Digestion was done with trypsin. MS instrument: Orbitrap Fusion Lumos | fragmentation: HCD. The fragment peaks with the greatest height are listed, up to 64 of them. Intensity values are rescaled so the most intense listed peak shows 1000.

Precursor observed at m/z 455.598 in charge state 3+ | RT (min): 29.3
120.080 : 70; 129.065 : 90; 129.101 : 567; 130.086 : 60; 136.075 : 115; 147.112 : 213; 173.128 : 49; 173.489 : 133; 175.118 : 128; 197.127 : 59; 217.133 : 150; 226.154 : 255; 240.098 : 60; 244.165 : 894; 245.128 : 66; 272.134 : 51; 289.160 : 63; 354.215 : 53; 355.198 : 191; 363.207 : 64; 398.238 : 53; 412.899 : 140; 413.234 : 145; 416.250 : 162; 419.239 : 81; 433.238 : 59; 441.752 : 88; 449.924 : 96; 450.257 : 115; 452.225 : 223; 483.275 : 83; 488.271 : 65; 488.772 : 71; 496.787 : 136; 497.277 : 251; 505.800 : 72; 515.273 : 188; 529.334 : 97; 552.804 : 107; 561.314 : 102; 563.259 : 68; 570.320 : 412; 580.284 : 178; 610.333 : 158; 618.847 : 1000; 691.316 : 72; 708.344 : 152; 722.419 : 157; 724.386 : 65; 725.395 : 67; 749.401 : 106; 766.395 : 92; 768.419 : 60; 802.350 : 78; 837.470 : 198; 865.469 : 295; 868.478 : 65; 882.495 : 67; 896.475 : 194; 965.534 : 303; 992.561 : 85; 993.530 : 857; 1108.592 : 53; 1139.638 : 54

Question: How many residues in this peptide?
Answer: Length: 12 residues.

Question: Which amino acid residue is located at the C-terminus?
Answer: Lysine (K)

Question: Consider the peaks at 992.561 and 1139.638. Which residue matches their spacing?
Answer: Gap: 147.077 | Match: phenylalanine (F) | Residue mass: 147.068

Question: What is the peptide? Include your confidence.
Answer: KPFNRPPGVQPK [secure]

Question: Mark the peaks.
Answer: 120.080 -> imm F | 129.101 -> y1-H2O | 130.086 -> y1-NH3 | 147.112 -> y1 | 217.133 -> internal PF-CO | 226.154 -> b2 | 244.165 -> y2 | 245.128 -> internal PF | 354.215 -> y3-H2O | 355.198 -> y3-NH3 | 412.899 -> y11+++ | 413.234 -> y11+++ isotope | 419.239 -> b7++ | 449.924 -> parent-NH3+++ | 450.257 -> parent-NH3+++ isotope | 488.271 -> b9-H2O++ | 488.772 -> b9-NH3++ | 496.787 -> y9++ | 497.277 -> b9++ | 515.273 -> internal PFNR | 552.804 -> b10-NH3++ | 561.314 -> b10++ | 570.320 -> y10++ | 610.333 -> y11-NH3++ | 618.847 -> y11++ | 722.419 -> y7 | 837.470 -> b7 | 992.561 -> y9 | 1139.638 -> y10
Apparently also in the isolation window: KSTVLQQQYNR [z=3] - 175.118 -> y1 | 289.160 -> y2 | 416.250 -> b4 | 452.225 -> y3 | 529.334 -> b5 | 580.284 -> y4 | 708.344 -> y5